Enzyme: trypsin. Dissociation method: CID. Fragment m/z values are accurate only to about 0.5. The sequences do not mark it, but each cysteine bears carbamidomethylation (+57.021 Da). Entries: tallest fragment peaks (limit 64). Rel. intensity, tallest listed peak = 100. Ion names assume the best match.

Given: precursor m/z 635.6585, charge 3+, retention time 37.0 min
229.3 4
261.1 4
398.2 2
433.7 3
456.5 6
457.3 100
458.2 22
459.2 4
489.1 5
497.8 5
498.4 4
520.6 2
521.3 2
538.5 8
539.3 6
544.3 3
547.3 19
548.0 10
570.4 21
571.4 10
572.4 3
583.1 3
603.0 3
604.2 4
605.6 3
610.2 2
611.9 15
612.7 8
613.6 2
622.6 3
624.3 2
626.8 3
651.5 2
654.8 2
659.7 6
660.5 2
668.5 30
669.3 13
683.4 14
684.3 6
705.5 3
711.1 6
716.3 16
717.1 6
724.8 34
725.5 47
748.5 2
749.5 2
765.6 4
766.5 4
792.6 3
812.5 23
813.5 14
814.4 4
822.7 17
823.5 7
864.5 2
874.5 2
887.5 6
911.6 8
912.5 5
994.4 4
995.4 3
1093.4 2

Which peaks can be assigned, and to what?
457.3 → y4
570.4 → y5 +L
683.4 → y6 +I
812.5 → y7 +E
911.6 → y8 +V
433.7 → b7(2+)
994.4 → b8 +Q
497.8 → b8(2+)
547.3 → b9(2+) +V
611.9 → b10(2+) +E
668.5 → b11(2+) +I
724.8 → b12(2+) +L
538.5 → b9-H2O(2+)
716.3 → b12-H2O(2+) or b12-NH3(2+)
458.2 → y4 iso1
571.4 → y5 iso1
684.3 → y6 iso1
813.5 → y7 iso1
912.5 → y8 iso1
995.4 → b8 iso1

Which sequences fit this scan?
M[Oxidation]RYSPNTQVEILPQGR
Est. probability: 90%
Alternative assignments: MRYSP[Oxidation]NTQVEILPQGR (5%)
Localization is not certain.

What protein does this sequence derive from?
Macrophage-capping protein (Capg, P24452), residues 324 to 339.

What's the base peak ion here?
For m/z 457.3, the assignment is y4: the last 4 residues (PQGR), charge 1+.

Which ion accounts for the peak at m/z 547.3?
m/z 547.3 represents b9(2+), namely the first 9 residues (MRYSPNTQV), charge 2+.

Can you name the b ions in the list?
b7, b8, b9, b10, b11 and b12.